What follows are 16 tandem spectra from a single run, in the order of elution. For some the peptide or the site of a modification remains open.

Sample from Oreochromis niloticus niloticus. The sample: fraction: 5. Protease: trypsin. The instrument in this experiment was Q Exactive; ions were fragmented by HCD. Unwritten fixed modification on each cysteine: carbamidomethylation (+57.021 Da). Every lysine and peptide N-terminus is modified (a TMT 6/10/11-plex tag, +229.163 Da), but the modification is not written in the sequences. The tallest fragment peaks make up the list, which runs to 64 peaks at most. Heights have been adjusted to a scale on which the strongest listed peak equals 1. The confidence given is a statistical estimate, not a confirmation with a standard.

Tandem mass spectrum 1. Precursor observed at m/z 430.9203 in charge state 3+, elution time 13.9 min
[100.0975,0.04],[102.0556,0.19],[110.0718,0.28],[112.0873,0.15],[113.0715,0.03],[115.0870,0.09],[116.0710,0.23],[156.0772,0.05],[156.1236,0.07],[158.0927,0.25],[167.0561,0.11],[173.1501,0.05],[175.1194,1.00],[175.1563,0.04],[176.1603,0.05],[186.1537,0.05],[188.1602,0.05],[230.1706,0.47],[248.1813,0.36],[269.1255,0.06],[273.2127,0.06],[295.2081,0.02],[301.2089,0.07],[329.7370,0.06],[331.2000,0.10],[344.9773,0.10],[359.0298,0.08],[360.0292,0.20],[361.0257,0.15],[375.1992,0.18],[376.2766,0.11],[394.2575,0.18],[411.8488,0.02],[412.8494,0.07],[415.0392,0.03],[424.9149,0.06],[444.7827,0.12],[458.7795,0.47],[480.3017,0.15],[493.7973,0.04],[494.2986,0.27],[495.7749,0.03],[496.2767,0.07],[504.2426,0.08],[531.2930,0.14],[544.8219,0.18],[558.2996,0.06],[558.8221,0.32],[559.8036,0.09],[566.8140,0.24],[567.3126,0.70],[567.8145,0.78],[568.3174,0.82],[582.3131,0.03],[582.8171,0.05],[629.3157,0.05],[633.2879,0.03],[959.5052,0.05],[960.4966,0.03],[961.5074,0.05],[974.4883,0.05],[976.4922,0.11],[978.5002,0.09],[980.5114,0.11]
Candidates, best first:
1. AKEEAER [0.90]
PTMs: only the fixed ones
Error: +3.5 ppm
Cleavages seen: 6 of 6
Order taken from the database: none
Marked peaks: 175.1194: y1; 375.1992: y3; 504.2426: y4; 633.2879: y5; 495.7749: y6²⁺; 301.2089: b1; 329.7370: b2²⁺; 394.2575: b3²⁺; 458.7795: b4²⁺; 494.2986: b5²⁺; 558.8221: b6²⁺; 158.0927: y1-NH3; 273.2127: a1; 424.9149: p-H2O³⁺; 102.0556: Imm-E; 112.0873: Imm-R-NH3; 230.1706: intact tag

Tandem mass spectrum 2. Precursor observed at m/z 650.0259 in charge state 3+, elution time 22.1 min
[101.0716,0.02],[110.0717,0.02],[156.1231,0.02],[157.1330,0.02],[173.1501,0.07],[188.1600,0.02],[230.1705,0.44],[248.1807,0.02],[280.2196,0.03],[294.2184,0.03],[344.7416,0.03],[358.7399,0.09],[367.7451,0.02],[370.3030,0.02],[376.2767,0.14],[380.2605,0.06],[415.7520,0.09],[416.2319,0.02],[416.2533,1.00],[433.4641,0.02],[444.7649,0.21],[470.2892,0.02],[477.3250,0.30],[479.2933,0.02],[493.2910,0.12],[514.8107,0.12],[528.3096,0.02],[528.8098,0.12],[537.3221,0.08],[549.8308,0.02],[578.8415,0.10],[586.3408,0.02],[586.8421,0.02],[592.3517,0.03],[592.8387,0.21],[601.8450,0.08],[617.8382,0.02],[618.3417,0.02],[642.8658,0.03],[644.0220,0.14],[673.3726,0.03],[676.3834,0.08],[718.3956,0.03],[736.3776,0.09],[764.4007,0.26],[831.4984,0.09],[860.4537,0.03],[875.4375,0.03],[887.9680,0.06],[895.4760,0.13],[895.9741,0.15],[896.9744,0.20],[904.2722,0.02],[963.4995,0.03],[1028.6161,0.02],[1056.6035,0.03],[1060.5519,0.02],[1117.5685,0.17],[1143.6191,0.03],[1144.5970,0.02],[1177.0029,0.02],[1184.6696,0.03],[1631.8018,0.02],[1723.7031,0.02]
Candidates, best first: unknown

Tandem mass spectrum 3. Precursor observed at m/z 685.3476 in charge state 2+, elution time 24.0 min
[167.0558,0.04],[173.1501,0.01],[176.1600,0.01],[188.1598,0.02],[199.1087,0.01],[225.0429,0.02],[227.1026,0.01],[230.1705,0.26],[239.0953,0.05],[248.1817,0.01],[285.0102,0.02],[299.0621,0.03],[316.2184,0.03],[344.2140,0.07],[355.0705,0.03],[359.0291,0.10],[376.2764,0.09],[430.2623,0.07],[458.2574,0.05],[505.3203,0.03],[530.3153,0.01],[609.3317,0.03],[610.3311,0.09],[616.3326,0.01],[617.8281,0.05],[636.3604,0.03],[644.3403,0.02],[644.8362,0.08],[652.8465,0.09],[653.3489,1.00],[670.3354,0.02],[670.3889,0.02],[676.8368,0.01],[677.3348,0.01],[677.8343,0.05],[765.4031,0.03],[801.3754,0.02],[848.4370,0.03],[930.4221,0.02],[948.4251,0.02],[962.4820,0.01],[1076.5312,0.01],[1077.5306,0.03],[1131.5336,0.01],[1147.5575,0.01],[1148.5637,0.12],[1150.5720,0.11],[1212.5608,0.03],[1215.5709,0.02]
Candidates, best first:
1. NNM[Oxidation]EMEK [0.90]
PTMs: oxidation on M3
Error: +1.7 ppm
Cleavages seen: 6 of 6
Order taken from the database: none
Marked peaks: 376.2764: y1; 505.3203: y2; 636.3604: y3; 765.4031: y4; 344.2140: b1; 458.2574: b2; 848.4370: y5-CH4SO; 962.4820: y6-CH4SO; 670.3354: b4-CH4SO; 801.3754: b5-CH4SO; 930.4221: b6-CH4SO; 316.2184: a1; 430.2623: a2; 653.3489: p-CH4SO²⁺; 676.8368: p-NH3²⁺; 230.1705: intact tag; 677.3348: p-NH3²⁺ 13C

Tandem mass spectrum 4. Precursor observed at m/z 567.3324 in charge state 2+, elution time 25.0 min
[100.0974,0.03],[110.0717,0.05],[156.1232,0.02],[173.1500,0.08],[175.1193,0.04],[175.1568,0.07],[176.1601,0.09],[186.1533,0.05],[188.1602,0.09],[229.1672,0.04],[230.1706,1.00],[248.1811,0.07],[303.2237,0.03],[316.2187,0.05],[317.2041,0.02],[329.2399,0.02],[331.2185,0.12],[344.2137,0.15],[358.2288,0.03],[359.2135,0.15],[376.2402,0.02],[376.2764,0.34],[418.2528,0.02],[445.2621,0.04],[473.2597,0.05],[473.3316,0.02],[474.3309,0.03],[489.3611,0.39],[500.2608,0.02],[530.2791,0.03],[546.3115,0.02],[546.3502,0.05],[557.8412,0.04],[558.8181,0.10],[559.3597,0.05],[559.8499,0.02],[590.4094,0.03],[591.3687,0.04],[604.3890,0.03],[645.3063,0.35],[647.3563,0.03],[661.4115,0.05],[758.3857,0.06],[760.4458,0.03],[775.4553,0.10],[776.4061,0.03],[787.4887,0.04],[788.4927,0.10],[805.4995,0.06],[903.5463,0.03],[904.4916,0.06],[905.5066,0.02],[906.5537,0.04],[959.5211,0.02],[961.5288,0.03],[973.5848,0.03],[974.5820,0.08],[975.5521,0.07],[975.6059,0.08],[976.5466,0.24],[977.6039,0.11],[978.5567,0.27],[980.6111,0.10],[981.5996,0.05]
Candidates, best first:
1. GGADDLK [0.40]
2. anything else [0.60]
Marked peaks: 376.2764: y1; 489.3611: y2; 604.3890: y3; 344.2137: b2; 530.2791: b4; 645.3063: b5; 758.3857: b6; 316.2187: a2; 558.8181: p-NH3²⁺; 230.1706: intact tag

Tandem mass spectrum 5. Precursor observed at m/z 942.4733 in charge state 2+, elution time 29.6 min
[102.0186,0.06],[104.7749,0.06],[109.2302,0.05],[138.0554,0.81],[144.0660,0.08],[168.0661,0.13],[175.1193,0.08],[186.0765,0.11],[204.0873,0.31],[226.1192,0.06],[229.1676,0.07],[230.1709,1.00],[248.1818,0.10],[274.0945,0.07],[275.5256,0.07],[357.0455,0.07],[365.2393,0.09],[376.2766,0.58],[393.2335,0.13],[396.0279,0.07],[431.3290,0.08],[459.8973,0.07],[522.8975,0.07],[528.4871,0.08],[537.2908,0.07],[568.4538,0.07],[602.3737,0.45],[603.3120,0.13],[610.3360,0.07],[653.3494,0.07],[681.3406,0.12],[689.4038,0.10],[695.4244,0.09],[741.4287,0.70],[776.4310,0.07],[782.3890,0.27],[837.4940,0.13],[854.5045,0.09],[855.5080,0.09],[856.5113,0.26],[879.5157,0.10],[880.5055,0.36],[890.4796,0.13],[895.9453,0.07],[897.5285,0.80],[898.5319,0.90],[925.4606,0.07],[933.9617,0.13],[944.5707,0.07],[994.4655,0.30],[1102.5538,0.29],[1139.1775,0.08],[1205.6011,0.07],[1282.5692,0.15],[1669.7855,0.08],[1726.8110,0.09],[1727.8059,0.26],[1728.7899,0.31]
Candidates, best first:
1. YGSGSTPDNSSPEK [0.99]
PTMs: only the fixed ones
Error: +0.3 ppm
Cleavages seen: 9 of 13
Order taken from the database: G2-S3, G4-S5, P7-D8, P12-E13
Marked peaks: 376.2766: y1; 602.3737: y3; 689.4038: y4; 776.4310: y5; 890.4796: y6; 1102.5538: y8; 393.2335: b1; 537.2908: b3; 681.3406: b5; 782.3890: b6; 994.4655: b8; 1282.5692: b11; 365.2393: a1; 653.3494: a5; 933.9617: p-NH3²⁺; 230.1709: intact tag

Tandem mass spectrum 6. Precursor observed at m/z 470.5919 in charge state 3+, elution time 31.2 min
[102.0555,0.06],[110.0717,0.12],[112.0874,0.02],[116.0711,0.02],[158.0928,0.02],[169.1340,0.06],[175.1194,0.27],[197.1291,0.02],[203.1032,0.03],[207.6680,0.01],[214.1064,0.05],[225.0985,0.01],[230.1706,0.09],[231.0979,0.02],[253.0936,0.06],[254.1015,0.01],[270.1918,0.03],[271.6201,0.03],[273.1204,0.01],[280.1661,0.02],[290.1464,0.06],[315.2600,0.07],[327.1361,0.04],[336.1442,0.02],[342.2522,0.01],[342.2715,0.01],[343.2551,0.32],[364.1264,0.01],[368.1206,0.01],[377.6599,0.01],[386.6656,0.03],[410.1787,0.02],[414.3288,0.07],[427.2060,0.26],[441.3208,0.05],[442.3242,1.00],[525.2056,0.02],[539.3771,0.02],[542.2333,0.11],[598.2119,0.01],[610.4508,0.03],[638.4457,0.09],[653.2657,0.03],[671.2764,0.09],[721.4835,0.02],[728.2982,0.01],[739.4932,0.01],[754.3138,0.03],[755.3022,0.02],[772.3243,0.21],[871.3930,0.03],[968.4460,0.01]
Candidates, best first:
1. LVPVTEDHDR [0.99]
PTMs: only the fixed ones
Error: +1.8 ppm
Cleavages seen: 9 of 9
Order taken from the database: none
Marked peaks: 175.1194: y1; 290.1464: y2; 427.2060: y3; 214.1064: y3²⁺; 542.2333: y4; 271.6201: y4²⁺; 671.2764: y5; 336.1442: y5²⁺; 772.3243: y6; 386.6656: y6²⁺; 871.3930: y7; 968.4460: y8; 343.2551: b1; 442.3242: b2; 539.3771: b3; 638.4457: b4; 739.4932: b5; 158.0928: y1-NH3; 273.1204: y2-NH3; 410.1787: y3-NH3; 525.2056: y4-NH3; 653.2657: y5-H2O; 327.1361: y5-H2O²⁺; 754.3138: y6-H2O; 755.3022: y6-NH3; 377.6599: y6-H2O²⁺; 721.4835: b5-H2O; 315.2600: a1; 414.3288: a2; 610.4508: a4; 169.1340: int VP-CO; 197.1291: int VP; 203.1032: int TE-CO; 225.0985: int DH-CO; 231.0979: int TE; 253.0936: int DH; 368.1206: int DHD; 102.0555: Imm-E; 110.0717: Imm-H; 112.0874: Imm-R-NH3; 230.1706: intact tag

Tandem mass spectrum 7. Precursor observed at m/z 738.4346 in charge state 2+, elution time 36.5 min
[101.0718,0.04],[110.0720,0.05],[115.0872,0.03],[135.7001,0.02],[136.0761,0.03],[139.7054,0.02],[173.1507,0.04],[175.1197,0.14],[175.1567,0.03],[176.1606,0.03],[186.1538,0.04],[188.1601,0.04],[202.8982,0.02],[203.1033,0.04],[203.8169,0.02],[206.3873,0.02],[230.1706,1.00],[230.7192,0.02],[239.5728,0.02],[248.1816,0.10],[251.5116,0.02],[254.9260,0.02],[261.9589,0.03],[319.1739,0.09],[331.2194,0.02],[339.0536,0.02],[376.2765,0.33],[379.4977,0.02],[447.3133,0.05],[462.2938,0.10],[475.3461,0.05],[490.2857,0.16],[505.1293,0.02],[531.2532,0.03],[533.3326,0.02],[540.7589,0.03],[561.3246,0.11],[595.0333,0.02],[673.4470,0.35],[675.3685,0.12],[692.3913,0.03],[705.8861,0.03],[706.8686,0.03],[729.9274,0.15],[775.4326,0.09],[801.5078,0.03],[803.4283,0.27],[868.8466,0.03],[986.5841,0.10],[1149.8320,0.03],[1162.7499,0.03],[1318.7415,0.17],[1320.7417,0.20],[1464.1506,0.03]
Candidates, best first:
1. PYANQPTVK [0.80]
2. anything else [0.20]
Marked peaks: 376.2765: y1; 475.3461: y2; 673.4470: y4; 801.5078: y5; 986.5841: y7; 490.2857: b2; 561.3246: b3; 675.3685: b4; 803.4283: b5; 462.2938: a2; 533.3326: a3; 775.4326: a5; 729.9274: p-NH3²⁺; 101.0718: Imm-Q; 136.0761: Imm-Y; 230.1706: intact tag

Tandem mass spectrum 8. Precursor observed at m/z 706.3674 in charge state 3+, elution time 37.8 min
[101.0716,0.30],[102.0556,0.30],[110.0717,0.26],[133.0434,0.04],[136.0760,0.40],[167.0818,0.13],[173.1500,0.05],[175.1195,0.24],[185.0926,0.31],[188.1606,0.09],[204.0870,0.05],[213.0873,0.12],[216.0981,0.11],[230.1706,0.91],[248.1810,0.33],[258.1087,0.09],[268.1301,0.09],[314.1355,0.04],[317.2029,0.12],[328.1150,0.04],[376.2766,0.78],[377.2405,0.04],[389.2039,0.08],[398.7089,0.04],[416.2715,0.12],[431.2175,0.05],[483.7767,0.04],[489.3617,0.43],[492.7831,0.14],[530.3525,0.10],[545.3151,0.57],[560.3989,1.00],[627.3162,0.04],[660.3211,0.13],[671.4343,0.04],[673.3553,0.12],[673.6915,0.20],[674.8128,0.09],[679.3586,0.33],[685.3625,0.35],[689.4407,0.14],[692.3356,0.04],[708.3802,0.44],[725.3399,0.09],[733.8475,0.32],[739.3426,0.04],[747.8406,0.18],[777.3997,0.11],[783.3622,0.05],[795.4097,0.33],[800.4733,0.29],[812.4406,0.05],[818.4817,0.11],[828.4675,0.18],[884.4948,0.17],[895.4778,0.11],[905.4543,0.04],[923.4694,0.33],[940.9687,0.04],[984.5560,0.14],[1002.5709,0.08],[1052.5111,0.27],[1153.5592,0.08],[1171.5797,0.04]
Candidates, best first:
1. SVEYSQQTM[Oxidation]EEALK [0.99]
PTMs: oxidation on M9
Error: +1.9 ppm
Cleavages seen: 11 of 13
Order taken from the database: Q7-M9
Marked peaks: 376.2766: y1; 489.3617: y2; 560.3989: y3; 689.4407: y4; 818.4817: y5; 317.2029: b1; 416.2715: b2; 545.3151: b3; 708.3802: b4; 795.4097: b5; 923.4694: b6; 671.4343: y4-H2O; 800.4733: y5-H2O; 1002.5709: y7-CH4SO; 777.3997: b5-H2O; 905.4543: b6-H2O; 895.4778: a6; 216.0981: int SQ; 101.0716: Imm-Q; 102.0556: Imm-E; 136.0760: Imm-Y; 230.1706: intact tag

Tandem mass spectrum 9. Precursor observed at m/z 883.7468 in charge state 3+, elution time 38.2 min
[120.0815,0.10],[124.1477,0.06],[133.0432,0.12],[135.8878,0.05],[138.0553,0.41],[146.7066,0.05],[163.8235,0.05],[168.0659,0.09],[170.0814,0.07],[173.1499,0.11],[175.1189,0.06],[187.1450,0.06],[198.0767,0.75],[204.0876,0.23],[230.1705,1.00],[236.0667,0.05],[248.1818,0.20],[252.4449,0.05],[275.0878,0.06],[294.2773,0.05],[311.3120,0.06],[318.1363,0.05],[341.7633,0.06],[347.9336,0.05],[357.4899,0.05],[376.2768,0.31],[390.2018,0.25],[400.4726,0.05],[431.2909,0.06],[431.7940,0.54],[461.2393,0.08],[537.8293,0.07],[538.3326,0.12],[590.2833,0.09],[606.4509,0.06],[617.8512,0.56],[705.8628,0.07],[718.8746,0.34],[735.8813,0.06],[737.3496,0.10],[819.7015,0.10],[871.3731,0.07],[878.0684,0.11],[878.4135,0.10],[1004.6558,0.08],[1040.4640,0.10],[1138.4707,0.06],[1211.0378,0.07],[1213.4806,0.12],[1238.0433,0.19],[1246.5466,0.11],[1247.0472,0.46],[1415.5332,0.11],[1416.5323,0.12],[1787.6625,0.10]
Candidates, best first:
1. CAEFCSNDSDCPDKEK [0.95]
PTMs: only the fixed ones
Error: +2.3 ppm
Cleavages seen: 9 of 15
Order taken from the database: C5-D8, S9-D10, P12-D13, K14-E15
Marked peaks: 376.2768: y1; 431.7940: y3²⁺; 537.8293: y5²⁺; 617.8512: y6²⁺; 718.8746: y8²⁺; 390.2018: b1; 461.2393: b2; 590.2833: b3; 737.3496: b4; 1213.4806: b8; 1415.5332: b10; 1787.6625: b13; 878.0684: p-NH3³⁺; 120.0815: Imm-F; 133.0432: Imm-C(cam); 230.1705: intact tag; 1416.5323: b10 13C

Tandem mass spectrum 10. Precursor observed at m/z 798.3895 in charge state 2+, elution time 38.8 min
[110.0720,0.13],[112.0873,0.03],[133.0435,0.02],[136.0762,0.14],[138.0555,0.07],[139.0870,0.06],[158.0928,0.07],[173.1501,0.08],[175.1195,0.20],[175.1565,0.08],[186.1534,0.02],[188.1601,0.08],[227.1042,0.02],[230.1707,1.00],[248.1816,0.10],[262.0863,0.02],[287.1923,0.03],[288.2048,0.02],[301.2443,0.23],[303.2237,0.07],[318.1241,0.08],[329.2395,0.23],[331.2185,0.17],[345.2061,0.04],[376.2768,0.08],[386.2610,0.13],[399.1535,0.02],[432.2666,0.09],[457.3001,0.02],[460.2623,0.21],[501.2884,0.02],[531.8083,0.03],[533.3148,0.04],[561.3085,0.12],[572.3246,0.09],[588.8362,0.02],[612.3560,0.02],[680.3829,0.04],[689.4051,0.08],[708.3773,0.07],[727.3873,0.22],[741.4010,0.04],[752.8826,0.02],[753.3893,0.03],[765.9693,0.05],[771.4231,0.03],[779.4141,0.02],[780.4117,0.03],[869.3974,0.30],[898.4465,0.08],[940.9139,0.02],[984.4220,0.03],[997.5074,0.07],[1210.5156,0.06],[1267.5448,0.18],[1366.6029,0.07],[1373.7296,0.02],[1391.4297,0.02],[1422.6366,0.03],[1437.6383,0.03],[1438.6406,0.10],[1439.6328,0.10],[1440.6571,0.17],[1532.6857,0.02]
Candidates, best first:
1. VGPEDGNVYTCR [0.95]
PTMs: only the fixed ones
Error: +2.0 ppm
Cleavages seen: 7 of 11
Order taken from the database: P3-E4, G6-N7, Y9-C11
Marked peaks: 175.1195: y1; 869.3974: y7; 984.4220: y8; 1210.5156: y10; 1267.5448: y11; 329.2395: b1; 386.2610: b2; 612.3560: b4; 727.3873: b5; 898.4465: b7; 997.5074: b8; 158.0928: y1-NH3; 318.1241: y2-NH3; 301.2443: a1; 399.1535: int GPED; 112.0873: Imm-R-NH3; 133.0435: Imm-C(cam); 136.0762: Imm-Y; 230.1707: intact tag

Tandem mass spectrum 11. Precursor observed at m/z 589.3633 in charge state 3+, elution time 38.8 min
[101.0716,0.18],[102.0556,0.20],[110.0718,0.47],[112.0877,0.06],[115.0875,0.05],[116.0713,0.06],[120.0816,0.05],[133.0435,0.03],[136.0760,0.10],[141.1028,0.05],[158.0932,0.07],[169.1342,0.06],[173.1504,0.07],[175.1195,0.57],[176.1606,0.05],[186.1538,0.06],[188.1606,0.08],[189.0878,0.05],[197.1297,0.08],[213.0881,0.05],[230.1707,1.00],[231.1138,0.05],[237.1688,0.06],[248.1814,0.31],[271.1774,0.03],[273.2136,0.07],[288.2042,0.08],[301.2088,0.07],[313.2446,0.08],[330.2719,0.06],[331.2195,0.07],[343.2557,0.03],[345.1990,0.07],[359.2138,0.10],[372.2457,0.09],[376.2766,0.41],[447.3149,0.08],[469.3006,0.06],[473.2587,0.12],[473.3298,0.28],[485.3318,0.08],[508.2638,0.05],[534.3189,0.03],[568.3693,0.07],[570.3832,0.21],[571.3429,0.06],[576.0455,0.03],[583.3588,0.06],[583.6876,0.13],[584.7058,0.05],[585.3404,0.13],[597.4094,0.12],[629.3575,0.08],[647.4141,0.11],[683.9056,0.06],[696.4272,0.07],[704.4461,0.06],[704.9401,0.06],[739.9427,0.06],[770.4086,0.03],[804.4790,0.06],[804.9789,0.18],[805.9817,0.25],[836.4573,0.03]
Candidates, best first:
1. ENPNQKPVILR [0.65]
2. anything else [0.35]
Marked peaks: 175.1195: y1; 288.2042: y2; 597.4094: y5; 647.4141: y9²⁺; 359.2138: b1; 473.2587: b2; 585.3404: b6²⁺; 739.9427: b9²⁺; 158.0932: y1-NH3; 271.1774: y2-NH3; 331.2195: a1; 583.3588: p-H2O³⁺; 583.6876: p-NH3³⁺; 101.0716: Imm-Q; 102.0556: Imm-E; 112.0877: Imm-R-NH3; 230.1707: intact tag

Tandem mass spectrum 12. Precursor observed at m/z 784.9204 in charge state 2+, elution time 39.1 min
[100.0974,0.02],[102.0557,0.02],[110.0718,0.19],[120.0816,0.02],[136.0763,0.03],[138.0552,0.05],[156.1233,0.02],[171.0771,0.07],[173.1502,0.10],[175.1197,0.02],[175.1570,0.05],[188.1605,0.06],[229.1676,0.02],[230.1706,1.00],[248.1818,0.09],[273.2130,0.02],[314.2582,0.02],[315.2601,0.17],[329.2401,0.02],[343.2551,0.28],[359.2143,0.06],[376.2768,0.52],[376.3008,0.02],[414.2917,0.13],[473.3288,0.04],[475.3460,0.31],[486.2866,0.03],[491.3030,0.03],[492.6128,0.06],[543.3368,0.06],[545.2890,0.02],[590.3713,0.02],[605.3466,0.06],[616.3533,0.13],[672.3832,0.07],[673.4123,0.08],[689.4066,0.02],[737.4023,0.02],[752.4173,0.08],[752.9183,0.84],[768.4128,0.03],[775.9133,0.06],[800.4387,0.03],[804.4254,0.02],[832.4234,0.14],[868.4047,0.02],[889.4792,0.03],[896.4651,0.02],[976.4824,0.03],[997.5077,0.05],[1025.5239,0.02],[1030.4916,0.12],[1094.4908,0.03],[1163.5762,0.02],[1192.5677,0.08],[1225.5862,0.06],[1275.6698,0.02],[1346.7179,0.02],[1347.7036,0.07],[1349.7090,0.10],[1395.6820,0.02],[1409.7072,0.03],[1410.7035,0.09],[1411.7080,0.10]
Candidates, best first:
1. IAEEQYNDK as its M+1 isotope [0.90]
PTMs: only the fixed ones
Cleavages seen: 8 of 8
Order taken from the database: none
Marked peaks: 376.2768: y1; 491.3030: y2; 605.3466: y3; 768.4128: y4; 896.4651: y5; 1025.5239: y6; 1225.5862: y8; 343.2551: b1; 414.2917: b2; 543.3368: b3; 672.3832: b4; 800.4387: b5; 1192.5677: b8; 315.2601: a1; 775.9133: p-NH3²⁺; 102.0557: Imm-E; 136.0763: Imm-Y; 230.1706: intact tag

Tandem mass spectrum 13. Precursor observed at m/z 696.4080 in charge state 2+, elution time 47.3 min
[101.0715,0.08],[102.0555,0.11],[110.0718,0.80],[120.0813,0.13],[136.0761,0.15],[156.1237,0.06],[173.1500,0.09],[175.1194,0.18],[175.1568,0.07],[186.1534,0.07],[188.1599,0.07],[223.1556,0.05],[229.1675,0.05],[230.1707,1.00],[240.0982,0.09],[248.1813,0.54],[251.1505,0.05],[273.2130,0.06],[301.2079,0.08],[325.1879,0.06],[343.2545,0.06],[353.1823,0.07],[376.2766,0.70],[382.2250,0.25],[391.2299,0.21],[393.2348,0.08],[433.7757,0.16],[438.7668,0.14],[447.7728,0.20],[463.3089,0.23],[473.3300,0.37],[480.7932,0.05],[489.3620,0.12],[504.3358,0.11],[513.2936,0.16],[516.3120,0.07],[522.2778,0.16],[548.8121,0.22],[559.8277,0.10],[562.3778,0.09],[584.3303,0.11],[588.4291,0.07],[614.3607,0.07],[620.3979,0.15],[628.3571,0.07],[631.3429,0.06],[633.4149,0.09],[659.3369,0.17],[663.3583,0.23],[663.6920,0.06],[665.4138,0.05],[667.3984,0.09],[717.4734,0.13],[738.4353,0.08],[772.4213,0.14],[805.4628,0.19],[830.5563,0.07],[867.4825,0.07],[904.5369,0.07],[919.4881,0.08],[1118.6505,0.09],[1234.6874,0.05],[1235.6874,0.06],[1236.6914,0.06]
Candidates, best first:
1. YEHIFPK [0.85]
2. anything else [0.15]
PTMs: only the fixed ones
Error: -0.0 ppm
Cleavages seen: 6 of 6
Order taken from the database: none
Marked peaks: 376.2766: y1; 473.3300: y2; 620.3979: y3; 393.2348: b1; 522.2778: b2; 659.3369: b3; 772.4213: b4; 919.4881: b5; 631.3429: a3; 102.0555: Imm-E; 110.0718: Imm-H; 120.0813: Imm-F; 136.0761: Imm-Y; 230.1707: intact tag

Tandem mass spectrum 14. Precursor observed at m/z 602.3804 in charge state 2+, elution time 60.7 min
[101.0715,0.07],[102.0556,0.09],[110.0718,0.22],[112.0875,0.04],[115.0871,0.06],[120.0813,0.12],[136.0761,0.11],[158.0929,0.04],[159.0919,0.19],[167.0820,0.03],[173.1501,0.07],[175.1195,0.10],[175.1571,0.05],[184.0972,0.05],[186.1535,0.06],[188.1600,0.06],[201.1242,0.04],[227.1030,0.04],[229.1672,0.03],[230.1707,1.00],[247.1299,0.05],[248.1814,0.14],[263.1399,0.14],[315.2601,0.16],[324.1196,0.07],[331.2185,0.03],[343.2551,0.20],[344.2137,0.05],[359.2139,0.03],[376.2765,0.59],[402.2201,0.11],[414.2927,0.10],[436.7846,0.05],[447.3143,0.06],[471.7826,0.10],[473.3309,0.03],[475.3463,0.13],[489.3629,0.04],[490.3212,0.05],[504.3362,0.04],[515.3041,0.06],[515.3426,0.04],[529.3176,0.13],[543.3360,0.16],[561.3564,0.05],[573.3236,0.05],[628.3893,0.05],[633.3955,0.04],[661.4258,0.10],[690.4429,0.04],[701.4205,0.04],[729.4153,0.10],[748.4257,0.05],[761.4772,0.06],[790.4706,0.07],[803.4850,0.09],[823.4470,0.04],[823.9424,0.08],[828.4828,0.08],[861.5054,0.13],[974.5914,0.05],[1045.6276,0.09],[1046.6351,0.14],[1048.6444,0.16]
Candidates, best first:
1. LASAQQK [0.40]
2. anything else [0.60]
Marked peaks: 376.2765: y1; 504.3362: y2; 790.4706: y5; 861.5054: y6; 343.2551: b1; 414.2927: b2; 828.4828: b6; 315.2601: a1; 473.3309: a3; 101.0715: Imm-Q; 230.1707: intact tag

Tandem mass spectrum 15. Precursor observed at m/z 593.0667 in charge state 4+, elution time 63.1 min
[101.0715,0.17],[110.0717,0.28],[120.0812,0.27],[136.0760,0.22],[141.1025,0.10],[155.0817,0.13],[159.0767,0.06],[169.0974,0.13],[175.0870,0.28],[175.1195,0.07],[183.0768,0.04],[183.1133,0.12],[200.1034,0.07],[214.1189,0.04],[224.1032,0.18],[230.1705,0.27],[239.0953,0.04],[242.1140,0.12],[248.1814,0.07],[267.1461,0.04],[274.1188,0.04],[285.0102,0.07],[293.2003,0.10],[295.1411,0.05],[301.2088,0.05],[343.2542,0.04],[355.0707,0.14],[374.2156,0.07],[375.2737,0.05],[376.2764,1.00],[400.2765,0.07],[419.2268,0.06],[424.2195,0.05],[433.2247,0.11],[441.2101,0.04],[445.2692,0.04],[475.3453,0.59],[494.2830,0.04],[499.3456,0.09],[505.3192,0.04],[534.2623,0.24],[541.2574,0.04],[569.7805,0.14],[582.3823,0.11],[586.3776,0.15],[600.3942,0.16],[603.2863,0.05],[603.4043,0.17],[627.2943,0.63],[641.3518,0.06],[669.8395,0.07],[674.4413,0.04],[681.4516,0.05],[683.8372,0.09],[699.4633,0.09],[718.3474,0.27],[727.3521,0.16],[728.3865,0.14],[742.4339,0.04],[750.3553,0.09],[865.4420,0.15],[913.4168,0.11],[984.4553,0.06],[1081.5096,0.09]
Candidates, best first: unidentified

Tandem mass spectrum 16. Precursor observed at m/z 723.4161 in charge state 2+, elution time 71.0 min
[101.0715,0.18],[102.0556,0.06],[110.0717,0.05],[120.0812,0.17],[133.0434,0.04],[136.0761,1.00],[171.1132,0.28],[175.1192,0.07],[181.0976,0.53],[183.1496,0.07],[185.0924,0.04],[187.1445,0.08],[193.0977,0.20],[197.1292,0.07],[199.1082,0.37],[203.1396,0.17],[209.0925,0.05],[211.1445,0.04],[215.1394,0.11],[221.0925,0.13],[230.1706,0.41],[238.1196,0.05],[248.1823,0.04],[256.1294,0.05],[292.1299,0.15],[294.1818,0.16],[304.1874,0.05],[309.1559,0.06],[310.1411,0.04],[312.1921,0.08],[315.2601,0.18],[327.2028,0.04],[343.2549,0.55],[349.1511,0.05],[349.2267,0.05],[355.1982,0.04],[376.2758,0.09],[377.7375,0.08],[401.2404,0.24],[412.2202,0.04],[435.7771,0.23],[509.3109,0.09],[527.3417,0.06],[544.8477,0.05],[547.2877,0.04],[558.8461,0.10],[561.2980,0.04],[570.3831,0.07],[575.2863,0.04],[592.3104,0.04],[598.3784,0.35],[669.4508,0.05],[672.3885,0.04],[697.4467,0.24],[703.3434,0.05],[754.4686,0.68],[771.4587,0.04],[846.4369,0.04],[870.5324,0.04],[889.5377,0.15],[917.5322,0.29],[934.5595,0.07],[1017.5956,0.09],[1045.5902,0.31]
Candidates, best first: unidentified